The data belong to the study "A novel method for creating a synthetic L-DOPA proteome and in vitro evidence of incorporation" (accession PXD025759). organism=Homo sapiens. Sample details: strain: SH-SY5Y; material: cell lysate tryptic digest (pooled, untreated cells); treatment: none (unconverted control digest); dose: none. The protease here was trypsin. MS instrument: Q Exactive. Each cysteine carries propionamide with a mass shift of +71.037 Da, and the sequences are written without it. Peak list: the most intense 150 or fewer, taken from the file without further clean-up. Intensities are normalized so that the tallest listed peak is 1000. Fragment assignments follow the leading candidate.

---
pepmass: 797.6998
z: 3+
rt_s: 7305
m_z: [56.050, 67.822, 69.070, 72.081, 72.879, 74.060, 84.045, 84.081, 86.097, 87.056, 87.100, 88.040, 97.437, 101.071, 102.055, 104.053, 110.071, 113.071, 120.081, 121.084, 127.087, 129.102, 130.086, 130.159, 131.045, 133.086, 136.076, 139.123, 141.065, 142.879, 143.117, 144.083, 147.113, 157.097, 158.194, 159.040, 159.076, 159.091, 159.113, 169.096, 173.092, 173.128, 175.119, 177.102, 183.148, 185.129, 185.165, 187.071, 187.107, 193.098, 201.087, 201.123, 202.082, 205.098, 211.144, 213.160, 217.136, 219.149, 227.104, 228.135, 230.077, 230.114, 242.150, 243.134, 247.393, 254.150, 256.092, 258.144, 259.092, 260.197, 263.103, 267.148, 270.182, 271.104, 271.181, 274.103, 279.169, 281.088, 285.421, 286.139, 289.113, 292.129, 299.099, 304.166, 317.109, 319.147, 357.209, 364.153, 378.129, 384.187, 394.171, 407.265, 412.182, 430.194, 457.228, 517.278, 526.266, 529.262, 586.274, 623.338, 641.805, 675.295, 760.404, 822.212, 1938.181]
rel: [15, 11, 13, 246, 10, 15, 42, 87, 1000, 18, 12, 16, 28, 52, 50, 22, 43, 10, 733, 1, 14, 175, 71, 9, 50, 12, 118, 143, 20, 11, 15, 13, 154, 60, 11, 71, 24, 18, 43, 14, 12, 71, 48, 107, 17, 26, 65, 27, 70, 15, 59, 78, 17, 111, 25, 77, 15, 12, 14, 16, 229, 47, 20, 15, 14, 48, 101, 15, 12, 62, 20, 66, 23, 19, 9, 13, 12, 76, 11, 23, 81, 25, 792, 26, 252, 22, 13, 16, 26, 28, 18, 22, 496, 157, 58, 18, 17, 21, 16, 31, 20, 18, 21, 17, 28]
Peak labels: 72.081 -> immonium V, 74.060 -> y1^2, 84.045 -> immonium E-18, 84.081 -> immonium K-17, 86.097 -> immonium L/I, 87.100 -> immonium L/I isotope, 88.040 -> immonium D, 102.055 -> immonium E, 110.071 -> immonium H, 120.081 -> immonium F, 121.084 -> immonium F isotope, 129.102 -> y1-18, 130.086 -> y1-17, 131.045 -> a1, 141.065 -> int AS-18, 147.113 -> y1, 157.097 -> int VG, 159.040 -> b1, 159.076 -> int AS, 173.092 -> int EA-28, 173.128 -> int SI-28, 177.102 -> int GF-28, 185.165 -> int IV-28, 201.087 -> int EA, 201.123 -> int SI, 202.082 -> a2, 205.098 -> int GF, 213.160 -> int IV, 230.077 -> b2, 260.197 -> y2, 263.103 -> int FD, 270.182 -> int IVG, 289.113 -> a3, 299.099 -> b3-18, 304.166 -> int VGF, 317.109 -> b3, 364.153 -> int FSE, 378.129 -> int FDD, 407.265 -> y3, 412.182 -> b4-18, 430.194 -> b4, 529.262 -> b5, 623.338 -> y5, 760.404 -> y6
Sequence: (carb)-DASIVGFFDDSFSEAHSEFLK 90%
PTMs: carbamylation on the N-terminus
Calculated monoisotopic mass: 2390.0703 Da
Share of listed intensity explained: 77%
Cleavages seen: 10 of 20
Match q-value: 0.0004
Source protein: Protein disulfide-isomerase A3 (PDIA3, P30101)
Protein positions: 153-173
Species: Homo sapiens
Order not fixed by the main ion series: G6-A15, S17-E18